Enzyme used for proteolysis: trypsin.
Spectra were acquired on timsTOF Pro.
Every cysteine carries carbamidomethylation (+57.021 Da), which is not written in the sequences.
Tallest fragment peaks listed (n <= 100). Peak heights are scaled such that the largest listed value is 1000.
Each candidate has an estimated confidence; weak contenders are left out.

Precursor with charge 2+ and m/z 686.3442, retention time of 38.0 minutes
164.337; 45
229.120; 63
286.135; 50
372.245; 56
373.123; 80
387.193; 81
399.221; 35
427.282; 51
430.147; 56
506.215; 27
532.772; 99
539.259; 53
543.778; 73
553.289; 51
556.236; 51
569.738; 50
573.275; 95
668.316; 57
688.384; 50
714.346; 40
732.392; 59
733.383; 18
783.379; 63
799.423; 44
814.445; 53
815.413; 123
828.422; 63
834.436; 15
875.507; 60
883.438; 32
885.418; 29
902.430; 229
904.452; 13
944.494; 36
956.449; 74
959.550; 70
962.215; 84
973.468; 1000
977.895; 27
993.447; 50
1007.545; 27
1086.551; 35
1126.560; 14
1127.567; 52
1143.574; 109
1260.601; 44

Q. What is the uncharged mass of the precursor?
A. Subtract 1.00728 from the m/z and multiply the result by 2: 1370.674 Da.

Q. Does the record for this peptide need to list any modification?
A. None.

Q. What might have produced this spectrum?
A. DLGIASELWDPR [99%]

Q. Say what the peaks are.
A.
229.120  b2
286.135  b3
387.193  y3
399.221  b4
543.778  y9++
573.275  y4
668.316  b7-H2O
799.423  b8
902.430  y7
956.449  y8-NH3
973.468  y8
1086.551  y9
1143.574  y10

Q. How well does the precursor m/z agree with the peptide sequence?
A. -6.7 ppm, based on a calculated m/z of 686.3488.

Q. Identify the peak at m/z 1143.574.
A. Peak m/z 1143.574 -> y10: the last 10 residues (GIASELWDPR), charge 1+.

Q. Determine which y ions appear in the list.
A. y3, y4, y7, y8, y9 and y10.

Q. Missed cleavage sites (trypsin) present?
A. None.